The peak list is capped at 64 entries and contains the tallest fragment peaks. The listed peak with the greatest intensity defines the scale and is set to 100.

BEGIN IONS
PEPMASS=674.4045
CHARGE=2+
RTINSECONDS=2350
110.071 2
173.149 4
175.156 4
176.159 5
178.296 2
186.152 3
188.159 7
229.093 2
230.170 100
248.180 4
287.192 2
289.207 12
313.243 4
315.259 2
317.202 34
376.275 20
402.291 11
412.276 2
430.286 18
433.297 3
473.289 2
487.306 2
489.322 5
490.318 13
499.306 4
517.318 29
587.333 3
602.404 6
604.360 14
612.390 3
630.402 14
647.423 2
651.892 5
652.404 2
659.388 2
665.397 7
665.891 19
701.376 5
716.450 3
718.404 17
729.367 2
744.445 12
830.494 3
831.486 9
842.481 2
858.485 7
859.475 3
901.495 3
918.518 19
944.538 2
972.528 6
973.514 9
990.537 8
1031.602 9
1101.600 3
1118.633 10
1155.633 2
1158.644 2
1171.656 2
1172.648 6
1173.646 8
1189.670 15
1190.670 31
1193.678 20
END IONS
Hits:
1. (+229.16)-SLSLNNNK(+229.16), 99%
Formula: C52[13C]8H104N14[15N]2O18 | Intensity explained: 70% | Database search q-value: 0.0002
Labelled peaks:
* 229.093 = NN internal
* 230.170 = cleaved tag
* 289.207 = a1
* 317.202 = b1
* 376.275 = y1
* 402.291 = a2
* 412.276 = b2-H2O
* 430.286 = b2
* 473.289 = y2-NH3
* 489.322 = a3
* 490.318 = y2
* 499.306 = b3-H2O
* 517.318 = b3
* 587.333 = y3-NH3
* 602.404 = a4
* 604.360 = y3
* 612.390 = b4-H2O
* 630.402 = b4
* 665.397 = precursor-H2O++
* 665.891 = precursor-NH3++
* 701.376 = y4-NH3
* 716.450 = a5
* 718.404 = y4
* 744.445 = b5
* 830.494 = a6
* 831.486 = y5
* 858.485 = b6
* 901.495 = y6-NH3
* 918.518 = y6
* 944.538 = a7
* 972.528 = b7
* 1031.602 = y7

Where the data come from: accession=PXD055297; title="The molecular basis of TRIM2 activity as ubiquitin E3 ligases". Species listed for the study: Homo sapiens and Mus musculus. Sample details: method: TMT isobaric labelling, high pH reversed-phase fractionation, nanoLC-MS/MS DDA; fraction: fraction 3. Digestion enzyme: trypsin. Ion dissociation was performed by HCD.